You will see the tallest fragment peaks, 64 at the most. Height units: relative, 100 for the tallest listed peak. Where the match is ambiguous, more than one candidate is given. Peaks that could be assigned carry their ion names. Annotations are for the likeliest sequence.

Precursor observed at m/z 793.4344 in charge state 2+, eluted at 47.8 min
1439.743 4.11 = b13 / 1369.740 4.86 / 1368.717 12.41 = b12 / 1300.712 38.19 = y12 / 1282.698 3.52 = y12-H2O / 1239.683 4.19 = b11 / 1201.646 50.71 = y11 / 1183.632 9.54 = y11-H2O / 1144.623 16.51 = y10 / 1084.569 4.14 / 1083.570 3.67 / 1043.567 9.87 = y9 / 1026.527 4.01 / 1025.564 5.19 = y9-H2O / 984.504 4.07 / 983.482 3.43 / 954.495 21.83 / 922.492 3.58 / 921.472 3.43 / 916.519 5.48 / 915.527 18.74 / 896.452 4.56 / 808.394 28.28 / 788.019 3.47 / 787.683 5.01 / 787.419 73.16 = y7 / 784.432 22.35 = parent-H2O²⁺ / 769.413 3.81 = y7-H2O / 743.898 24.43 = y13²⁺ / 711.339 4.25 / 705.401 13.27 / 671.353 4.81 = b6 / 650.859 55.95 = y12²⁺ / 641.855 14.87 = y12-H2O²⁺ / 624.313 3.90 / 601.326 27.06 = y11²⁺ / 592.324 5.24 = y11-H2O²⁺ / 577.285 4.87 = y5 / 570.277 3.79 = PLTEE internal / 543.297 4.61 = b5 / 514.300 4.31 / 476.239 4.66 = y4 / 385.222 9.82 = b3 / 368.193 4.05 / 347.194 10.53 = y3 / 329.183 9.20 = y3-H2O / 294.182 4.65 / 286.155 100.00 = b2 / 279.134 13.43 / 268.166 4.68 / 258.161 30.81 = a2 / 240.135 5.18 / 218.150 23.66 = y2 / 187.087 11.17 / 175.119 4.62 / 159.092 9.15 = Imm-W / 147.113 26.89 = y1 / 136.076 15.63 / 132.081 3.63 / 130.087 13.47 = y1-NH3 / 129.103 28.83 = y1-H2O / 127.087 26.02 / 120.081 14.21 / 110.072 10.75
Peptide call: VWVGTQKPLTEEAK
Chance of being right: 99%
Formula: C72H116N18O22
Protein: E-selectin (SELE, P16581)
Neutral mass: 1584.854 Da

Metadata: The sample was sourced from Homo sapiens. Tandem mass spectra were obtained by HCD.